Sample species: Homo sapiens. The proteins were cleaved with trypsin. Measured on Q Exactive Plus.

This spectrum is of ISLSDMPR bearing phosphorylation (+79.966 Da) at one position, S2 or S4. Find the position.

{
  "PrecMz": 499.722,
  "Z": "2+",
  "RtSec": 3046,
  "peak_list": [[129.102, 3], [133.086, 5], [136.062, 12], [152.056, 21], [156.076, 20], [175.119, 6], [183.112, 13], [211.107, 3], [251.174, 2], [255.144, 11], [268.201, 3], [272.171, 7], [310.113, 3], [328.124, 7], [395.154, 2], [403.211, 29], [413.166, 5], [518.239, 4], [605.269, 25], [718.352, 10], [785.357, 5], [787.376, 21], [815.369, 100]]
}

IS(+79.97)LSDMPR, with S2 as the site. Looking at y5 at 605.269 and y6 at 718.352, the match is with S2, not with S4.

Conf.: almost certain
Fragment ions: y1 (175.119), y2 (272.171), y3 (403.211), y4 (518.239), y5 (605.269), y6 (718.352), y2-NH3 (255.144), y7-H3PO4 (787.376), b2-H3PO4 (183.112)